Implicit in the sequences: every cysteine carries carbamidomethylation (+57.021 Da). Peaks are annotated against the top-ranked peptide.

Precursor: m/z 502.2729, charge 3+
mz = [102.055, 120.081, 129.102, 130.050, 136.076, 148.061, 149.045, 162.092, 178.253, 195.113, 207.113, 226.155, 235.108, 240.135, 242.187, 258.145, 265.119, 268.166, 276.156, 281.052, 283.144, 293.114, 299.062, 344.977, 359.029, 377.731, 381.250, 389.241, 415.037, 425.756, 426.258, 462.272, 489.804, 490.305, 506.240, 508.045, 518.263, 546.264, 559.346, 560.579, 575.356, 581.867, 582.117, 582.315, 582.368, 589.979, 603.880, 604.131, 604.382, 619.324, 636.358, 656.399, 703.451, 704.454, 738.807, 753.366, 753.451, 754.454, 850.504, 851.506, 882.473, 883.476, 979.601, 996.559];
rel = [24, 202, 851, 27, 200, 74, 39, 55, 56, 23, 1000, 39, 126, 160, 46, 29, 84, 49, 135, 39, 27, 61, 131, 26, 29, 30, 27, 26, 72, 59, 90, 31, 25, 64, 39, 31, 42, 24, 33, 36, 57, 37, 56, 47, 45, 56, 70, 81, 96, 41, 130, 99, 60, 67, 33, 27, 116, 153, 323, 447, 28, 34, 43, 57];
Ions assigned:
148.061  y1 +E
276.156  y2 +K
389.241  y3 +I
559.346  y5 +GL
656.399  y6 +P
753.451  y7 +P
850.504  y8 +P
425.756  y8^2+
489.804  y9^2+ +K
235.108  b2 +SF
130.050  y1-H2O
258.145  y2-H2O
207.113  a2
268.166  int(PGL)
381.250  int(PGLI)
462.272  int(PPPGL)
518.263  int(YEKP)
575.356  int(PPPGLI)
102.055  imm. E
120.081  imm. F
136.076  imm. Y
Plausible peptides:
* SFYEKPPPGLIKE, 99%
Theoretical neutral mass: 1503.7973 Da; Precursor mass error: -0.3 ppm; Bond coverage: 9 of 12; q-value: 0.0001; Protein: Retinitis pigmentosa 9 protein (RP9, Q8TA86); Location: 50-62

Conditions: The sample is from Homo sapiens. Experimental condition: material: cell lysate affinity pull-down; extract: anti-HA pull-down. The enzyme used for digestion was Glu-C. For these measurements the instrument was Orbitrap Fusion Lumos and fragmentation was done by HCD.